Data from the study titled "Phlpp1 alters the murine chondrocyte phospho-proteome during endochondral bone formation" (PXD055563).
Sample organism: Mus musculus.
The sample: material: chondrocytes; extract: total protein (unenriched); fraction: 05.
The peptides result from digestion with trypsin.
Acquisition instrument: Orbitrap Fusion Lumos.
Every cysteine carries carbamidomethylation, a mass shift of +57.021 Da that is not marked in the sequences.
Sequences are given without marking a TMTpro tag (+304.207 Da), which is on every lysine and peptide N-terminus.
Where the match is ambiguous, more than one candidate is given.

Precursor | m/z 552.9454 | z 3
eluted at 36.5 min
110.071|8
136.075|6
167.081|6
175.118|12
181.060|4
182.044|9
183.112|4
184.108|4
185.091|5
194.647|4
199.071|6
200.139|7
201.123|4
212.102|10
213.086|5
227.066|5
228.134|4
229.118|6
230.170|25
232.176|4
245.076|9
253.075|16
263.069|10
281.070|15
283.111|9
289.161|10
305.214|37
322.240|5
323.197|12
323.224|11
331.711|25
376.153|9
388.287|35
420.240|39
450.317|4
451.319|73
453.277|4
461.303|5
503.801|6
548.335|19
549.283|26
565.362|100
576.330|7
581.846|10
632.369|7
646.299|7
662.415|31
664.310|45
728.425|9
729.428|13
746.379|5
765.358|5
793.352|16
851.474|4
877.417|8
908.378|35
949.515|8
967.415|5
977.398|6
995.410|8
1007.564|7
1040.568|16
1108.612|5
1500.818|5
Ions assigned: 451.319 y1; 565.362 y2; 662.415 y3; 331.711 y3^2; 420.240 b1; 549.283 b2; 664.310 b3; 793.352 b4; 908.378 b5; 995.410 b6; 548.335 y2-NH3; 323.197 y3-NH3^2; 646.299 b3-H2O; 977.398 b6-H2O; 765.358 a4; 967.415 a6; 167.081 internal SP-H2O; 184.108 internal PN-CO; 185.091 internal SP; 212.102 internal PN; 227.066 internal ED-H2O; 245.076 internal ED; 305.214 tag ion
Interpretation: N(deam)EDEDSPNK
Probability: 0.99
Could also be: none
Formula: C56[13C]14H111N13[15N]4O28; Error: +0.5 ppm; Explained intensity: 60%; Backbone bonds with an ion: 8 of 8; Protein match: Large ribosomal subunit protein eL31 (Rpl31, P62900); Residues: 93-101; Observed mass: 1655.814 Da